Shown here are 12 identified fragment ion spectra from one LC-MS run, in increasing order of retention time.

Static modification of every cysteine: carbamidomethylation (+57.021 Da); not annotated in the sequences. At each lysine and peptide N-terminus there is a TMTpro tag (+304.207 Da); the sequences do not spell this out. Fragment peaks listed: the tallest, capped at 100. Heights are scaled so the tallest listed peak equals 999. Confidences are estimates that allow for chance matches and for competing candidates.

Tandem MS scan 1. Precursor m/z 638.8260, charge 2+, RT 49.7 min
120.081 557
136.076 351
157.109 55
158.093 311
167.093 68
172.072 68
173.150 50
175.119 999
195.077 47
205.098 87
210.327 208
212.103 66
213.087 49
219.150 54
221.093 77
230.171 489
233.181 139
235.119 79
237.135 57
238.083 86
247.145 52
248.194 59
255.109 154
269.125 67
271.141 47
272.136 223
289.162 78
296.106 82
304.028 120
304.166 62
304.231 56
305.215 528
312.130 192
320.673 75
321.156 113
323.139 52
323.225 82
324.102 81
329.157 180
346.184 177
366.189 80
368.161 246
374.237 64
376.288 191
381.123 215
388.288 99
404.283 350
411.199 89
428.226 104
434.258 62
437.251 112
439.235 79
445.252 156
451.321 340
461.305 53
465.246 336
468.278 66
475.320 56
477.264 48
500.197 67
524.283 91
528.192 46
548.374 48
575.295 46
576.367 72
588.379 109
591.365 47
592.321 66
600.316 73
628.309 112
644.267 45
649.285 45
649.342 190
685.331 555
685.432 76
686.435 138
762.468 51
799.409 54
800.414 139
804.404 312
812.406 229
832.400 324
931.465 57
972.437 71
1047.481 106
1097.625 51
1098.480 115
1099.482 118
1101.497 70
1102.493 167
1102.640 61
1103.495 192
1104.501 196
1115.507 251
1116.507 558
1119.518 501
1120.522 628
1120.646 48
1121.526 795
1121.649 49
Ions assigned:
- y1 +R, 175.12
- y2 +N, 289.16
- y3 +G, 346.18
- y4 +V, 445.25
- y5 +F, 592.32
- y6 +G, 649.34
- y7 +Y, 812.41
- b1 +C, 465.25
- b2 +Y, 628.31
- b3 +G, 685.33
- b4 +F, 832.40
- b5 +V, 931.47
- y1-H2O, 157.11
- y1-NH3, 158.09
- y2-NH3, 272.14
- y3-NH3, 329.16
- y4-NH3, 428.23
- y5-NH3, 575.30
- a1, 437.25
- a2, 600.32
- a4, 804.40
- VGN internal, 271.14
- GFV internal, 304.17
- YGF internal, 368.16
- immonium F, 120.08
- immonium Y, 136.08
- intact tag, 305.22
Putative peptide: CYGFVGNR, 99%
Monoisotopic mass: 1275.6355 Da
Precursor neutral mass: 1275.637 Da

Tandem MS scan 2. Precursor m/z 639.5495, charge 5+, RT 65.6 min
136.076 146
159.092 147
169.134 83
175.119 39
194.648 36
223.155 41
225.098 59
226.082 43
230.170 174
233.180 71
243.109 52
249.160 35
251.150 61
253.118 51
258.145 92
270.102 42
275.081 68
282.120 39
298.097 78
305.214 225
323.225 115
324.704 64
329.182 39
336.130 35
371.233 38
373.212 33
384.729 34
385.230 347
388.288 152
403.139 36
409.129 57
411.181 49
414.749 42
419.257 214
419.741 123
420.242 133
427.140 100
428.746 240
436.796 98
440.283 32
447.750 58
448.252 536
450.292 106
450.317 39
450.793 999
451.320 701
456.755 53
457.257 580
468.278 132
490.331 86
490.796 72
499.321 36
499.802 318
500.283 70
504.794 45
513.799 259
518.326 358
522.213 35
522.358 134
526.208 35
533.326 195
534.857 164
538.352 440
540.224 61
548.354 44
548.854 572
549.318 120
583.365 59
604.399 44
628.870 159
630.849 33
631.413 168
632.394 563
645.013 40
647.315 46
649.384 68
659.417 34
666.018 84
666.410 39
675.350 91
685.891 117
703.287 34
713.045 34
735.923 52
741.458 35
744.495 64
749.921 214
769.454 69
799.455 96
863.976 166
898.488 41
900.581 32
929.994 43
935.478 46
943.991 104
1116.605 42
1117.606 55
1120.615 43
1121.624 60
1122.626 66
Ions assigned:
- y1 +K, 451.32
- y2 +S, 538.35
- y3 +Q, 666.41
- b1 +Y, 468.28
- b2 +K, 900.58
- b2²⁺, 450.79
- b3²⁺ +P, 499.32
- b4²⁺ +V, 548.85
- b5²⁺ +C, 628.87
- b6²⁺ +N, 685.89
- b7²⁺ +Q, 749.92
- b8²⁺ +V, 799.46
- b9²⁺ +E, 863.98
- b10²⁺ +C, 943.99
- b11³⁺ +H, 675.35
- b12³⁺ +L, 713.05
- y3-NH3, 649.38
- y3-H2O²⁺, 324.70
- b10-NH3²⁺, 935.48
- a1, 440.28
- CNQ internal, 403.14
- ECH-H2O internal, 409.13
- CHL internal, 411.18
- ECH internal, 427.14
- VECH internal, 526.21
- ECHL internal, 540.22
- immonium Y, 136.08
- intact tag, 305.21
Putative peptide: YKPVCNQVECHLYLNQSK at M+1, 99%
Monoisotopic mass: 3191.7041 Da
Precursor neutral mass: 3192.711 Da (M+1 peak)

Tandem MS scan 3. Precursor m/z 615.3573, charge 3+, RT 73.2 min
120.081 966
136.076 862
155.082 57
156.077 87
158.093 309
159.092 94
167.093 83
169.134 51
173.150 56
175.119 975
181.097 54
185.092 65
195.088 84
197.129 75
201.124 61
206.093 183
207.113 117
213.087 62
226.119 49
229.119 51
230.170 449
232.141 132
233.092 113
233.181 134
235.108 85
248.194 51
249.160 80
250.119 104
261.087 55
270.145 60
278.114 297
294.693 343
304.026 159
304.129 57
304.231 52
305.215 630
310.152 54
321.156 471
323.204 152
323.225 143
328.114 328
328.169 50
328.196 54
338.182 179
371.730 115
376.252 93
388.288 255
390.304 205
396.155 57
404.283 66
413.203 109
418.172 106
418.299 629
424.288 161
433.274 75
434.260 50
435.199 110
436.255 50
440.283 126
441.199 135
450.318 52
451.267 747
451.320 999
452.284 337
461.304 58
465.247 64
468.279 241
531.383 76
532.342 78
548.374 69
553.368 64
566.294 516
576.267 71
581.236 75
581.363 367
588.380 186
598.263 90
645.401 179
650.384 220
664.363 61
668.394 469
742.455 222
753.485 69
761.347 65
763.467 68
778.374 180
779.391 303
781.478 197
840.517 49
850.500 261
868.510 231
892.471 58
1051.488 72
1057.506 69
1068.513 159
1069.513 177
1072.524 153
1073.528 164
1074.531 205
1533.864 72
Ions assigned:
- y1 +K, 451.32
- y2 +H, 588.38
- y2²⁺, 294.69
- y3 +G, 645.40
- y3²⁺, 323.20
- y4 +P, 742.46
- y4²⁺, 371.73
- b1 +L, 418.30
- b2 +Y, 581.36
- b3 +S, 668.39
- b4 +L, 781.48
- b5 +S, 868.51
- b3-H2O, 650.38
- b4-H2O, 763.47
- b5-H2O, 850.50
- a1, 390.30
- a2, 553.37
- a4, 753.49
- a5, 840.52
- immonium F, 120.08
- immonium Y, 136.08
- intact tag, 305.22
Putative peptide: LYSLSFSPGHK, 99%
Monoisotopic mass: 1843.0489 Da
Precursor neutral mass: 1843.050 Da

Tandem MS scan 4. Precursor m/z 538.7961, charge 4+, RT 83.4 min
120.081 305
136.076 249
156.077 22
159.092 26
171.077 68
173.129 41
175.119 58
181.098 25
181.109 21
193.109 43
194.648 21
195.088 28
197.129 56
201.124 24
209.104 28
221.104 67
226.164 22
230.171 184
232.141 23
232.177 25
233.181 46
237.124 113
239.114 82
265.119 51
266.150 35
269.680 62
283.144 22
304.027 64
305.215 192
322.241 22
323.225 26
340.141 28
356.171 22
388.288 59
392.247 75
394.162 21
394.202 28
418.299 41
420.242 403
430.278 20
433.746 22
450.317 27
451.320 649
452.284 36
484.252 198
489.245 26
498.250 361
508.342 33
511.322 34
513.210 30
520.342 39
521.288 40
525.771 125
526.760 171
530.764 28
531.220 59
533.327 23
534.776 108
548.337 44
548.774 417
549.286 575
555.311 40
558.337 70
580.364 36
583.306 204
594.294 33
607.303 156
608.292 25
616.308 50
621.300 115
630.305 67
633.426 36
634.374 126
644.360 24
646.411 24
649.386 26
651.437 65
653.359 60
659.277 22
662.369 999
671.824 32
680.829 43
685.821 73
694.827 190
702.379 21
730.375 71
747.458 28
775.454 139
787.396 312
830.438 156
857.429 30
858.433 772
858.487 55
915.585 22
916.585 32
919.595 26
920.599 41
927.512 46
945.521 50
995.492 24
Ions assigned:
- y1 +K, 451.32
- y1²⁺, 226.16
- y2²⁺ +S, 269.68
- y3 +L, 651.44
- b1 +D, 420.24
- b2 +Y, 583.31
- b3 +F, 730.38
- b4 +G, 787.40
- b5 +A, 858.43
- b6 +H, 995.49
- b6²⁺, 498.25
- b7²⁺ +T, 548.77
- b8²⁺ +Y, 630.31
- b9²⁺ +E, 694.83
- y2-H2O, 520.34
- y3-H2O, 633.43
- b6-H2O²⁺, 489.25
- b8-H2O²⁺, 621.30
- b9-H2O²⁺, 685.82
- a1, 392.25
- a2, 555.31
- a3, 702.38
- a5, 830.44
- LS-CO internal, 173.13
- AH-CO internal, 181.11
- LS internal, 201.12
- AH internal, 209.10
- HT-H2O internal, 221.10
- TY-CO internal, 237.12
- HT internal, 239.11
- TY internal, 265.12
- TYE internal, 394.16
- HTYE internal, 531.22
- immonium F, 120.08
- immonium Y, 136.08
- intact tag, 305.22
Putative peptide: DYFGAHTYELLSK, 99%
Monoisotopic mass: 2151.1498 Da
Precursor neutral mass: 2151.155 Da

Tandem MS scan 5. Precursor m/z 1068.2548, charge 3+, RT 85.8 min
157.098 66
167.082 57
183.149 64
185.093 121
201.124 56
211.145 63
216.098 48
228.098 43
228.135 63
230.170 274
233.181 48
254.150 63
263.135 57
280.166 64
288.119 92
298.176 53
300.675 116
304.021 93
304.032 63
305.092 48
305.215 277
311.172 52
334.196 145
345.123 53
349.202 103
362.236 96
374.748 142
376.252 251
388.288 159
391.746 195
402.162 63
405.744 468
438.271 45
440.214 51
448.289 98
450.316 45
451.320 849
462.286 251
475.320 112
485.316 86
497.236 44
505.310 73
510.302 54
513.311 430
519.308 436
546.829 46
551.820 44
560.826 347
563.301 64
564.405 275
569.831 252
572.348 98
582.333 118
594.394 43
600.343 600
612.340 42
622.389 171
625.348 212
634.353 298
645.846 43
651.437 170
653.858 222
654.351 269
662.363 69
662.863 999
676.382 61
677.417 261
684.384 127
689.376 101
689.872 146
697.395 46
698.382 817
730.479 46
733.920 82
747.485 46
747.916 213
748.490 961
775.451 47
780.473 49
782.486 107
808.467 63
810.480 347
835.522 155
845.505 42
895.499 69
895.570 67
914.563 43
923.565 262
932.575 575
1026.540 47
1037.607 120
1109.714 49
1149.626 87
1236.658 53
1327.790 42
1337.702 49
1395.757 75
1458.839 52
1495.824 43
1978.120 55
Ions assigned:
- y1 +K, 451.32
- y2 +L, 564.41
- y3 +S, 651.44
- y4 +P, 748.49
- y4²⁺, 374.75
- y5 +S, 835.52
- y6 +P, 932.58
- y8 +GC, 1149.63
- y9 +S, 1236.66
- y10 +T, 1337.70
- b1 +A, 376.25
- b2 +H, 513.31
- b3 +S, 600.34
- b3²⁺, 300.68
- b4 +P, 697.40
- b4²⁺, 349.20
- b5 +I, 810.48
- b5²⁺, 405.74
- b6 +L, 923.57
- b6²⁺, 462.29
- b7 +N, 1037.61
- b7²⁺, 519.31
- b8²⁺ +T, 569.83
- b9²⁺ +E, 634.35
- b10²⁺ +G, 662.86
- b11 +A, 1395.76
- b11²⁺, 698.38
- b12²⁺ +V, 747.92
- y4-H2O, 730.48
- y6-H2O, 914.56
- b3-H2O, 582.33
- b7-H2O²⁺, 510.30
- b8-H2O²⁺, 560.83
- b9-H2O²⁺, 625.35
- b10-H2O²⁺, 653.86
- b10-NH3²⁺, 654.35
- b11-H2O²⁺, 689.38
- b11-NH3²⁺, 689.87
- a2, 485.32
- a3, 572.35
- a5, 782.49
- a6, 895.57
- SP-CO internal, 157.10
- SP-H2O internal, 167.08
- PI-CO internal, 183.15
- SP internal, 185.09
- TV internal, 201.12
- PI internal, 211.15
- NT internal, 216.10
- LN internal, 228.14
- SPI-H2O internal, 280.17
- TEG internal, 288.12
- SPI internal, 298.18
- SGC internal, 305.09
- CPS internal, 345.12
- NTEG internal, 402.16
- PILN internal, 438.27
- intact tag, 305.22
Putative peptide: AHSPILNTEGAVIGTVTSGCPSPSLK at M+1, 99%
Monoisotopic mass: 3200.7360 Da
Precursor neutral mass: 3201.743 Da (M+1 peak)

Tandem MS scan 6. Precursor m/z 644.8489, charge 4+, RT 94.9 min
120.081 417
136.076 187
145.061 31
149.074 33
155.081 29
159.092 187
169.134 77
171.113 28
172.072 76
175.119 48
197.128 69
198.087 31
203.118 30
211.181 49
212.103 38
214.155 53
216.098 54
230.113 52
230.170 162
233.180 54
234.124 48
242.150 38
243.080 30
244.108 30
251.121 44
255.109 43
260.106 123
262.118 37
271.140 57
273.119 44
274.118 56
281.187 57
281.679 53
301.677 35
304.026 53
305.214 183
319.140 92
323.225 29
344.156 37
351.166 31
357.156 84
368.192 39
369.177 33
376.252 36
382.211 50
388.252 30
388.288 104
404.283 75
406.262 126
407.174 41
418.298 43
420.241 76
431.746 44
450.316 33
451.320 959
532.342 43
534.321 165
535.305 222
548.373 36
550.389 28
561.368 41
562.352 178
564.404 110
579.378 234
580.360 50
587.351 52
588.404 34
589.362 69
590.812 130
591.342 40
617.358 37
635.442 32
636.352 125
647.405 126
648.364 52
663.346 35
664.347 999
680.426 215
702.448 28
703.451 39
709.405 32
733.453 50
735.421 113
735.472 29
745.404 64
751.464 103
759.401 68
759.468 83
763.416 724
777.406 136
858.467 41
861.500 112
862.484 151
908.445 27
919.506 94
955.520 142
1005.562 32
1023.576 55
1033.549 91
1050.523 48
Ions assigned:
- y1 +K, 451.32
- y2 +Q, 579.38
- y3 +T, 680.43
- y4 +A, 751.46
- y7 +GSQ, 1023.58
- b1 +T, 406.26
- b2 +E, 535.31
- b3 +E, 664.35
- b4 +V, 763.42
- b5 +V, 862.48
- b6 +G, 919.51
- b7 +N, 1033.55
- y2-H2O, 561.37
- y2-NH3, 562.35
- y2-NH3²⁺, 281.68
- y4-H2O, 733.45
- y7-H2O, 1005.56
- b4-H2O, 745.40
- a3, 636.35
- a4, 735.42
- GS internal, 145.06
- IG internal, 171.11
- GN internal, 172.07
- SQ-H2O internal, 198.09
- TQ-H2O internal, 212.10
- QI-CO internal, 214.16
- SQ internal, 216.10
- TQ internal, 230.11
- NF-CO internal, 234.12
- QI internal, 242.15
- GSQ-H2O internal, 255.11
- MQ internal, 260.11
- NF internal, 262.12
- VGN internal, 271.14
- GSQ internal, 273.12
- GNF internal, 319.14
- GSQA internal, 344.16
- FMQ internal, 407.17
- immonium F, 120.08
- intact tag, 305.21
Putative peptide: TEEVVGNFMQIGSQATQK at M+1, 99%
Monoisotopic mass: 2574.3609 Da
Precursor neutral mass: 2575.366 Da (M+1 peak)

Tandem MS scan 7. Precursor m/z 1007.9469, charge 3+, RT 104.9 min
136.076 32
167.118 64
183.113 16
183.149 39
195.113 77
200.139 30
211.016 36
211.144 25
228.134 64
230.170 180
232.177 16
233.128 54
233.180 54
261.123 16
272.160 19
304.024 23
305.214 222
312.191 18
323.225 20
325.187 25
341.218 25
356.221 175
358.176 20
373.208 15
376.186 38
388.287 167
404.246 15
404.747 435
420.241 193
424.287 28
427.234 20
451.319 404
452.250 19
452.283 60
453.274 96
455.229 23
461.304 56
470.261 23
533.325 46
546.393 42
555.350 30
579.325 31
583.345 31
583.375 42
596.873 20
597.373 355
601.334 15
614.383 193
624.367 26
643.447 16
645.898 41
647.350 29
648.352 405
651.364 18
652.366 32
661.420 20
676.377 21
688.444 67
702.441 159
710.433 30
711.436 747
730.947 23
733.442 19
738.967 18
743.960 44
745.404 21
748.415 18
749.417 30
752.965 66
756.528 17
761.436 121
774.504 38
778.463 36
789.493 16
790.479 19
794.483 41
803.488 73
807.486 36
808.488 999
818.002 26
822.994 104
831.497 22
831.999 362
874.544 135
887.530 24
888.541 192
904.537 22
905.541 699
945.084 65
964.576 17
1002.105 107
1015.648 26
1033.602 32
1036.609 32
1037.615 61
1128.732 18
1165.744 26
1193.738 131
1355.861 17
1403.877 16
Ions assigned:
- y1 +K, 451.32
- y2 +Y, 614.38
- y3 +P, 711.44
- y3²⁺, 356.22
- y4 +P, 808.49
- y4²⁺, 404.75
- y5 +P, 905.54
- y5²⁺, 453.27
- b1 +D, 420.24
- b2 +L, 533.33
- b3 +D, 648.35
- b4 +I, 761.44
- b5 +K, 1193.74
- b5²⁺, 597.37
- b6²⁺ +P, 645.90
- b7 +I, 1403.88
- b7²⁺, 702.44
- b8²⁺ +T, 752.97
- b9²⁺ +T, 803.49
- b10²⁺ +G, 832.00
- b11²⁺ +I, 888.54
- b12²⁺ +I, 945.08
- b13²⁺ +N, 1002.11
- y4-H2O, 790.48
- b8-H2O²⁺, 743.96
- b9-H2O²⁺, 794.48
- b10-H2O²⁺, 822.99
- a4, 733.44
- a5, 1165.74
- PP-CO internal, 167.12
- PI-CO internal, 183.15
- PP internal, 195.11
- IN-CO internal, 200.14
- PI internal, 211.14
- IN internal, 228.13
- PY-CO internal, 233.13
- PY internal, 261.12
- TGI internal, 272.16
- PIT internal, 312.19
- NLP internal, 325.19
- IIN internal, 341.22
- PPY internal, 358.18
- ITTG internal, 373.21
- PPPY internal, 455.23
- PITTG internal, 470.26
- IK internal, 546.39
- PITTGI internal, 583.35
- IKP internal, 643.45
- DIK internal, 661.42
- IKPI internal, 756.53
- LDIK internal, 774.50
- immonium Y, 136.08
- intact tag, 305.21
Putative peptide: DLDIKPITTGIINLPPPYK at M+1, 99%
Monoisotopic mass: 3019.8143 Da
Precursor neutral mass: 3020.819 Da (M+1 peak)

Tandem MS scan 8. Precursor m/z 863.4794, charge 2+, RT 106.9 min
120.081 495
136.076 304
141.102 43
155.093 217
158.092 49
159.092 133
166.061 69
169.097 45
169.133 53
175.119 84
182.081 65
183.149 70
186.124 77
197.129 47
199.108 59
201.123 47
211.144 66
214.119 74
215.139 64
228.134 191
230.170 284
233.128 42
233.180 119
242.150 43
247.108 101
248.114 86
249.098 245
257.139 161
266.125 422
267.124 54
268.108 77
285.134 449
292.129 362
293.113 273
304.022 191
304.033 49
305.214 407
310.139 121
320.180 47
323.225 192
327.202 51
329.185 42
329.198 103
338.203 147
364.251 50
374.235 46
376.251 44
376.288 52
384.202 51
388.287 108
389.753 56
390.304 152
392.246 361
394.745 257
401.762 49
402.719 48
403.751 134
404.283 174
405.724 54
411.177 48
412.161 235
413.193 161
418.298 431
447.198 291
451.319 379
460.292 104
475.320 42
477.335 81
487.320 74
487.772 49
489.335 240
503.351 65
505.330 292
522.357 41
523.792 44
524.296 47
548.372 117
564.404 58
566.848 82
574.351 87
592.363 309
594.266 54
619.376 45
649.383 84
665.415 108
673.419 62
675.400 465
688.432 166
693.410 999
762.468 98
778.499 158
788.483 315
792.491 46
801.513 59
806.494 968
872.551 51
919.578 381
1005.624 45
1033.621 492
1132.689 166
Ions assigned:
- y1 +Y, 182.08
- y2 +Q, 310.14
- y3 +H, 447.20
- y4 +F, 594.27
- b1 +S, 392.25
- b2 +I, 505.33
- b3 +S, 592.36
- b4 +T, 693.41
- b5 +I, 806.49
- b6 +I, 919.58
- b7 +N, 1033.62
- b8 +V, 1132.69
- y2-H2O, 292.13
- y2-NH3, 293.11
- b2-H2O, 487.32
- b3-H2O, 574.35
- b4-H2O, 675.40
- b5-H2O, 788.48
- a1, 364.25
- a2, 477.34
- a4, 665.42
- a5, 778.50
- a7, 1005.62
- NV-CO internal, 186.12
- TI-H2O internal, 197.13
- IS internal, 201.12
- NV internal, 214.12
- TI internal, 215.14
- IN internal, 228.13
- FH-CO internal, 257.14
- HQ internal, 266.13
- FH internal, 285.13
- INV internal, 327.20
- VFH internal, 384.20
- FHQ internal, 413.19
- immonium F, 120.08
- immonium Y, 136.08
- intact tag, 305.21
Putative peptide: SISTIINVFHQY, 99%
Monoisotopic mass: 1724.9422 Da
Precursor neutral mass: 1724.944 Da

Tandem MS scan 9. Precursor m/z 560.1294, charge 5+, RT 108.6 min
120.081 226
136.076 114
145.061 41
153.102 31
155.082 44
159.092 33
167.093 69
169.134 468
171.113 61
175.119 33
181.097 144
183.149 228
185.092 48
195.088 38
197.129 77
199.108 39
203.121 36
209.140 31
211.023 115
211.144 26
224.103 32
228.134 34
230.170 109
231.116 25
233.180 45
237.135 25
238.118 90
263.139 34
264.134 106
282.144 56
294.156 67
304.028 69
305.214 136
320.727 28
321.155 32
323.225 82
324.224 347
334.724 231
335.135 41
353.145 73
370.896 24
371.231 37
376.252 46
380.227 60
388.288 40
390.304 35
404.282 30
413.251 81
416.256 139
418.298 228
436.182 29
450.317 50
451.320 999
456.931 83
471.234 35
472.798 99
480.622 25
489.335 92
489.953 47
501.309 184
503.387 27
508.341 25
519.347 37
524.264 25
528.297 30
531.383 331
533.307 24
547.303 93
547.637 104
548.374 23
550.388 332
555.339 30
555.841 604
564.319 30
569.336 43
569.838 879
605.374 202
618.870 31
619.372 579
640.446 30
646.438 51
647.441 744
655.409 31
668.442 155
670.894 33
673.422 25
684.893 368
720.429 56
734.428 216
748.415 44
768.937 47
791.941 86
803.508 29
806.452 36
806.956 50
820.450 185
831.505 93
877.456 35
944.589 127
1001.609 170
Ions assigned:
- y1 +K, 451.32
- y2 +V, 550.39
- y3 +P, 647.44
- y3²⁺, 324.22
- b1 +L, 418.30
- b2 +L, 531.38
- b3 +H, 668.44
- b3²⁺, 334.72
- b4 +Y, 831.51
- b4²⁺, 416.26
- b5 +L, 944.59
- b5²⁺, 472.80
- b6 +G, 1001.61
- b6²⁺, 501.31
- b7²⁺ +H, 569.84
- b7³⁺, 380.23
- b8²⁺ +V, 619.37
- b8³⁺, 413.25
- b9²⁺ +M, 684.89
- b9³⁺, 456.93
- b10²⁺ +V, 734.43
- b10³⁺, 489.95
- b11²⁺ +N(deam), 791.94
- b11³⁺, 528.30
- b12²⁺ +G, 820.45
- b12³⁺, 547.30
- a1, 390.30
- a2, 503.39
- a3, 640.45
- a4, 803.51
- GP internal, 155.08
- GH-CO internal, 167.09
- PV-CO internal, 169.13
- LG internal, 171.11
- PT-H2O internal, 181.10
- PI-CO internal, 183.15
- GH internal, 195.09
- PV internal, 197.13
- PT internal, 199.11
- VM-CO internal, 203.12
- HV-CO internal, 209.14
- PI internal, 211.14
- VM internal, 231.12
- HV internal, 237.14
- GHV internal, 294.16
- HYLG internal, 471.23
- immonium Y, 136.08
- intact tag, 305.21
- b12³⁺ iso1, 547.64
Putative peptide: LLHYLGHVMVN(deam)GPTTPIPVK at M+1, 90%
Monoisotopic mass: 2794.6065 Da
Precursor neutral mass: 2795.611 Da (M+1 peak)

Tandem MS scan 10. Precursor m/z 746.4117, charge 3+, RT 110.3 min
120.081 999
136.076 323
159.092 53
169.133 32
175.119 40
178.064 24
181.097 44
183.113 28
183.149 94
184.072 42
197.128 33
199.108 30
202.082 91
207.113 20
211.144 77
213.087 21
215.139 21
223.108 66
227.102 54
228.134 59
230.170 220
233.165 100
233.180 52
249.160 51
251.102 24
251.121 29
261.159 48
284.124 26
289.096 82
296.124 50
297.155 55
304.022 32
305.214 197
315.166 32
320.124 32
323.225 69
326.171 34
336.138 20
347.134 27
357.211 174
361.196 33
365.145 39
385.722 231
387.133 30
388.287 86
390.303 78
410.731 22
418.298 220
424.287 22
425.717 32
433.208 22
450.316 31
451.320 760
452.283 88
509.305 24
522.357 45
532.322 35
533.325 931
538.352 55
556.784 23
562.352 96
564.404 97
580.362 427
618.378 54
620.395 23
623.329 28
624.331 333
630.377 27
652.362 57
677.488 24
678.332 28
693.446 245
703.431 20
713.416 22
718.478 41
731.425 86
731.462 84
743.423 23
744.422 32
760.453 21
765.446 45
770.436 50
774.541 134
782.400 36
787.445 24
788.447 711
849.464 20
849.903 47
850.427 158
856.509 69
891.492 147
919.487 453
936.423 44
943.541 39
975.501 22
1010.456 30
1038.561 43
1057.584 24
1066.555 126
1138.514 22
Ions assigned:
- y1 +K, 451.32
- y2 +E, 580.36
- y3 +L, 693.45
- y4 +Y, 856.51
- y5 +S, 943.54
- y6 +N, 1057.58
- b1 +L, 418.30
- b2 +D, 533.33
- b3 +P, 630.38
- b4 +T, 731.43
- b5 +G, 788.45
- b6 +M, 919.49
- b7 +F, 1066.56
- y2-H2O, 562.35
- b4-H2O, 713.42
- b5-H2O, 770.44
- a1, 390.30
- a4, 703.43
- a5, 760.45
- a6, 891.49
- a7, 1038.56
- PT-H2O internal, 181.10
- NS-H2O internal, 184.07
- PT internal, 199.11
- NS internal, 202.08
- DP internal, 213.09
- SY-CO internal, 223.11
- LN internal, 228.13
- FL-CO internal, 233.17
- SY internal, 251.10
- FL internal, 261.16
- LNS-H2O internal, 297.16
- LNS internal, 315.17
- GMF internal, 336.14
- NSY-H2O internal, 347.13
- NSY internal, 365.15
- immonium F, 120.08
- immonium Y, 136.08
- intact tag, 305.21
Putative peptide: LDPTGMFLNSYLEK at M+1, 99%
Monoisotopic mass: 2235.2106 Da
Precursor neutral mass: 2236.213 Da (M+1 peak)

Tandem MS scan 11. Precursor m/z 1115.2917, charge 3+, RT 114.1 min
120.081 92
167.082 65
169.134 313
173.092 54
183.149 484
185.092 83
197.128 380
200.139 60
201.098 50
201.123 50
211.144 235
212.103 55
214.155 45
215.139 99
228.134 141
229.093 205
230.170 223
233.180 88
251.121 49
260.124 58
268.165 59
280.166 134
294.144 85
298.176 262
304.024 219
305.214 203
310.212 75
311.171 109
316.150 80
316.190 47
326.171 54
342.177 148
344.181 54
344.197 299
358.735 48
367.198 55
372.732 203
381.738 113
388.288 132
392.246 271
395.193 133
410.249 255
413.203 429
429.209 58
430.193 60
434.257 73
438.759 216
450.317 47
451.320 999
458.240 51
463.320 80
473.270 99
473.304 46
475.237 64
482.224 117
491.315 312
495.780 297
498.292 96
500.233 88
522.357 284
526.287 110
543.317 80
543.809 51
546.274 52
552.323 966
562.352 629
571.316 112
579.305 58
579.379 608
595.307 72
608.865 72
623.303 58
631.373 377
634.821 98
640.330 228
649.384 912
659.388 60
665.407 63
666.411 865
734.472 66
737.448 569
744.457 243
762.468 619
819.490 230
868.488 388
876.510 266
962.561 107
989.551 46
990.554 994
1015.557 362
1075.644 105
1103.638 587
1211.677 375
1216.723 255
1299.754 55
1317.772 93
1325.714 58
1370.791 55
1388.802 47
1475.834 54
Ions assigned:
- y1 +K, 451.32
- y2 +A, 522.36
- y3 +G, 579.38
- y4 +S, 666.41
- y5 +A, 737.45
- y6 +M, 868.49
- y7 +F, 1015.56
- y9 +PV, 1211.68
- y10 +N, 1325.71
- b1 +S, 392.25
- b2 +V, 491.32
- b3 +A, 562.35
- b4 +S, 649.38
- b5 +I, 762.47
- b6 +G, 819.49
- b7 +G, 876.51
- b8 +N, 990.55
- b9 +I, 1103.64
- b10 +I, 1216.72
- b11 +T, 1317.77
- b12 +A, 1388.80
- b13 +S, 1475.83
- b2-H2O, 473.30
- b4-H2O, 631.37
- b5-H2O, 744.46
- b11-H2O, 1299.75
- b12-H2O, 1370.79
- a2, 463.32
- a5, 734.47
- a8, 962.56
- a9, 1075.64
- PV-CO internal, 169.13
- TA internal, 173.09
- PV internal, 197.13
- NI-CO internal, 200.14
- SI internal, 201.12
- NP internal, 212.10
- IT internal, 215.14
- NI internal, 228.13
- GGN internal, 229.09
- TAS internal, 260.12
- NPV internal, 311.17
- ISD internal, 316.15
- IGGN internal, 342.18
- PVF internal, 344.20
- SDLN internal, 430.19
- NPVF internal, 458.24
- PVFM internal, 475.24
- PVFMA internal, 546.27
- immonium F, 120.08
- intact tag, 305.21
Putative peptide: SVASIGGNIITASP(ox)ISDLNPVFMASGAK at M+2, 90%
Monoisotopic mass: 3340.8198 Da
Precursor neutral mass: 3342.853 Da (M+2 peak)

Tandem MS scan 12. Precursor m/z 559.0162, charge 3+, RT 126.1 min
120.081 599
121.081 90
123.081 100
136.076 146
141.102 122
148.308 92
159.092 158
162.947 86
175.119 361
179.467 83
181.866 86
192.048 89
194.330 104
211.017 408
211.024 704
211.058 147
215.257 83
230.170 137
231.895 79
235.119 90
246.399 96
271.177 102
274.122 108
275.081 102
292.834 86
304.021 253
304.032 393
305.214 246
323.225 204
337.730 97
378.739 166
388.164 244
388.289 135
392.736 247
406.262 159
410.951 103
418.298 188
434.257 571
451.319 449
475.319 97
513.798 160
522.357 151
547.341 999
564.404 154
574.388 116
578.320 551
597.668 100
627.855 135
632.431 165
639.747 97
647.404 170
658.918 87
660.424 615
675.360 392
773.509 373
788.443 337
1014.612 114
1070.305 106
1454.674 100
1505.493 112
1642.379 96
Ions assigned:
- y1 +R, 175.12
- y5, 675.36
- y6 +L, 788.44
- y8 +LI, 1014.61
- b1 +E, 434.26
- b2 +L, 547.34
- b3 +I, 660.42
- b4 +L, 773.51
- y2-NH3, 271.18
- a1, 406.26
- a3, 632.43
- LCN internal, 388.16
- intact tag, 305.21
Putative peptide: ELILILCNLIR at M+1, 99%
Monoisotopic mass: 1673.0234 Da
Precursor neutral mass: 1674.027 Da (M+1 peak)

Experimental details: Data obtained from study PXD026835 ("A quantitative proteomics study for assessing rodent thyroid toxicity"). The sample originates from Rattus norvegicus. Recorded for this sample: strain: Wistar (RjHan:WI), male; material: liver; fraction: 1. Protein digestion was performed with trypsin. Run on Q Exactive HF, fragmented with HCD.